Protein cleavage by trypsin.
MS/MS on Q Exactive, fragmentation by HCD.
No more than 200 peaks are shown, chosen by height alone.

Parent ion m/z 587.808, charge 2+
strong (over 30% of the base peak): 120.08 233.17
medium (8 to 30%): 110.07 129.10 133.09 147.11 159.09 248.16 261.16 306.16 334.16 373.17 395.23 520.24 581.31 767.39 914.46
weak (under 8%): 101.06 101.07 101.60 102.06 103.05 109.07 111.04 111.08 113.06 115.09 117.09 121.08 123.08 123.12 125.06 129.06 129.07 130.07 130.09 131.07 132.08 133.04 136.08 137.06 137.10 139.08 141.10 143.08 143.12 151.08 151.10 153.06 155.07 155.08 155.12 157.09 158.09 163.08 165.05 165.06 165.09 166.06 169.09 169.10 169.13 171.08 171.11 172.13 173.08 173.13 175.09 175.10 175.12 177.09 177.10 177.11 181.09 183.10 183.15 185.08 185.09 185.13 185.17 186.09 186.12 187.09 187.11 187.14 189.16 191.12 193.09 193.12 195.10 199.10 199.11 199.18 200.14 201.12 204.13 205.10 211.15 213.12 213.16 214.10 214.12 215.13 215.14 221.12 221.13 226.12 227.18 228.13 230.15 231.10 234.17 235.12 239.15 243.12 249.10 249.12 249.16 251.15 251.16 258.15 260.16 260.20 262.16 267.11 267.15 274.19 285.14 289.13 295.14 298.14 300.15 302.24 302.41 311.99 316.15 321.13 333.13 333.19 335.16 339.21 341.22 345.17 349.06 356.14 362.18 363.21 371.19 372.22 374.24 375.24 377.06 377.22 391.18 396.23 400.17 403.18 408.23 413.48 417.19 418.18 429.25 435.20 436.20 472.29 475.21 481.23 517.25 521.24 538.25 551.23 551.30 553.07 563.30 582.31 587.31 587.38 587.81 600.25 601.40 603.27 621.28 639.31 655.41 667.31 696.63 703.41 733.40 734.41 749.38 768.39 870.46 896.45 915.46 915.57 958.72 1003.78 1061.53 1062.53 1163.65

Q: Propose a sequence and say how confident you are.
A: {"LFFWWFTK": "near certain"}

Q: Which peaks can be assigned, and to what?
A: 120.08 = imm. F; 233.17 = a2; 334.16 = internal FW; 261.16 = b2; 395.23 = y3; 581.31 = y4; 914.46 = y6; 248.16 = y2; 159.09 = imm. W; 767.39 = y5; 306.16 = internal FW-CO; 129.10 = y1-H2O; 147.11 = y1; 520.24 = internal FWW; 373.17 = internal WW; 130.09 = y1-NH3; 234.17 = a2+i; 121.08 = imm. F+i; 915.46 = y6+i; 345.17 = internal WW-CO; 230.15 = y2-H2O; 481.23 = internal FFW; 267.15 = internal FF-CO; 435.20 = internal WFT; 1061.53 = y7; 582.31 = y4+i; 563.30 = y4-H2O; 396.23 = y3+i; 408.23 = b3; 249.12 = internal FT; 295.14 = internal FF; 667.31 = internal FFWW; 377.22 = y3-H2O; 896.45 = y6-H2O; 221.13 = internal FT-CO; 436.20 = internal WFT+i; 249.16 = y2+i; 262.16 = b2+i; 335.16 = internal FW+i; 1062.53 = y7+i; 587.81 = precursor(2+); 768.39 = y5+i; 417.19 = internal WFT-H2O; 521.24 = internal FWW+i; 749.38 = y5-H2O; 621.28 = internal WWFT

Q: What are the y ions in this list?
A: y1, y2, y3, y4, y5, y6 and y7.

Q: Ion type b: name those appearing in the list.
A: b2 and b3.

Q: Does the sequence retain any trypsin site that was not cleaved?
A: There are none.